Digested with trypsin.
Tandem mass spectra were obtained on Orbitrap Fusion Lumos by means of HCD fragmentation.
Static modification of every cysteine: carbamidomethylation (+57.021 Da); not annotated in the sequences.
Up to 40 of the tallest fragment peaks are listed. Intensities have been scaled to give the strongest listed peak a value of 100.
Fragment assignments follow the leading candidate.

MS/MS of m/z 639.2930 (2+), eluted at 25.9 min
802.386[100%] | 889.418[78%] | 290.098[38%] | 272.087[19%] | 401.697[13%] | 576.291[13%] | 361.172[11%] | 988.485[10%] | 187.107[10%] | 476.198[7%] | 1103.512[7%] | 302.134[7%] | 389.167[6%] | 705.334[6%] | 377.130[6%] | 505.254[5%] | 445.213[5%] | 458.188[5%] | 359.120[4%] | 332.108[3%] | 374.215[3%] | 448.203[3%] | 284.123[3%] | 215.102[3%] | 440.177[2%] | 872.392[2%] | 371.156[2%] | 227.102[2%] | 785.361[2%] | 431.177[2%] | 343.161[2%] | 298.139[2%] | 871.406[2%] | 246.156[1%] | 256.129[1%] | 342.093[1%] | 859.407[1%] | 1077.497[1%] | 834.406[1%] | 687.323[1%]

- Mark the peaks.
  246.156 -> y2, 374.215 -> y3, 505.254 -> y4, 576.291 -> y5, 705.334 -> y6, 802.386 -> y7, 401.697 -> y7++, 889.418 -> y8, 445.213 -> y8++, 988.485 -> y9, 1103.512 -> y10, 290.098 -> b3, 389.167 -> b4, 476.198 -> b5, 687.323 -> y6-H2O, 785.361 -> y7-NH3, 871.406 -> y8-H2O, 872.392 -> y8-NH3, 272.087 -> b3-H2O, 371.156 -> b4-H2O, 458.188 -> b5-H2O, 361.172 -> a4, 448.203 -> a5, 187.107 -> int. VS, 215.102 -> int. DV, 227.102 -> int. PE, 284.123 -> int. SDV-H2O, 298.139 -> int. PEA, 302.134 -> int. SDV

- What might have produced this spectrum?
  #1 SSDVSPEAMQAR (prob. 0.99)

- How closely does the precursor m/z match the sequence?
  m/z (calc) = 639.2932; error = -0.2 ppm.